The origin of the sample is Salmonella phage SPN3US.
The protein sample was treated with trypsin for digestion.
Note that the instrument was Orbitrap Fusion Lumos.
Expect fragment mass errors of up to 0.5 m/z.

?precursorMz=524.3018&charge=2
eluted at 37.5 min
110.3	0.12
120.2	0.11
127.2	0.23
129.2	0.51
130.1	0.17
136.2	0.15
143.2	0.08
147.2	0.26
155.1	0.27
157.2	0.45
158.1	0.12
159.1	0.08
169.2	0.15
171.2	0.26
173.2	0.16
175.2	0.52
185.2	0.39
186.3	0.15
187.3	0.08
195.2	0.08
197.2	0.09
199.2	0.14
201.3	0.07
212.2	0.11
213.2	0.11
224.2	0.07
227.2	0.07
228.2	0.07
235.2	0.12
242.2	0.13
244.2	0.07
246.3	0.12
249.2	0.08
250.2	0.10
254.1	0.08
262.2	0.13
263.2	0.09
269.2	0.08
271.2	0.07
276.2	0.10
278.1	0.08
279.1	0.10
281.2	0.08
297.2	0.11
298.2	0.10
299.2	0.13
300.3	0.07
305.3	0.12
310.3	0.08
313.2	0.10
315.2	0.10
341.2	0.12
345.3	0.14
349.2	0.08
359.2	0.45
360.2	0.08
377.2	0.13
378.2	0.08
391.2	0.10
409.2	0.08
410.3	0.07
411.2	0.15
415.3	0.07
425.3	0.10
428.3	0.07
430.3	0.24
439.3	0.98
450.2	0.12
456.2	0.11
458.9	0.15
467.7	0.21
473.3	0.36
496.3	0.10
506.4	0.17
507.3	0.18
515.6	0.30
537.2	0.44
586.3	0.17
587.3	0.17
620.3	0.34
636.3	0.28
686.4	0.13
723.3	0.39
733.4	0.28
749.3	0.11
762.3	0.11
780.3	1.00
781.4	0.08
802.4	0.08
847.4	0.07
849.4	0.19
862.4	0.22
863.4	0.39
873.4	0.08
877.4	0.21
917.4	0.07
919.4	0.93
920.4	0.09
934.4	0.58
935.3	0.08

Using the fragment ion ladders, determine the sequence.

At charge 2+, a precursor m/z of 524.3018 gives a neutral mass of 1046.589 Da.

Here is the y series, read from the C-terminus and starting from water plus a proton (19.018):
y1 175.2: +156.2 = R
y3 345.3: +170.1 = a mass that would fit A + V, or G + L/I
y4 473.3: +128.0 = K/Q
y5 620.3: +147.0 = F
y6 733.4: +113.1 = L/I
y7 862.4: +129.0 = E
y8 919.4: +57.0 = G
Difference between MH+ and the last y ion: 128.2 = K/Q

b series, reading in from the N-terminus, initial value a proton (1.007):
b ion 315.2: +314.2 = a mass that would fit K/Q + W
b ion 428.3: +113.1 = L/I
b ion 873.4: +445.1 = residues not identified by this step
Delta (MH+ - H2O - last b): 156.2 = R

What the steps support is (K/Q)GELF(K/Q)<gap 170.1>R; they leave the rest open. Any L could be I.

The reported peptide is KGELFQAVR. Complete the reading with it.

Gap 170.1 -> AV (170.106)
Whole peptide: calculated 1046.587 Da, measured 1046.589.

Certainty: very high
Assignments:
169.2 → b2-17
175.2 → y1
315.2 → b3
345.3 → y3
411.2 → b4-17
428.3 → b4
456.2 → y4-17
473.3 → y4
515.6 → p-18^2
620.3 → y5
733.4 → y6
862.4 → y7
873.4 → b8
919.4 → y8
920.4 → y8 isotope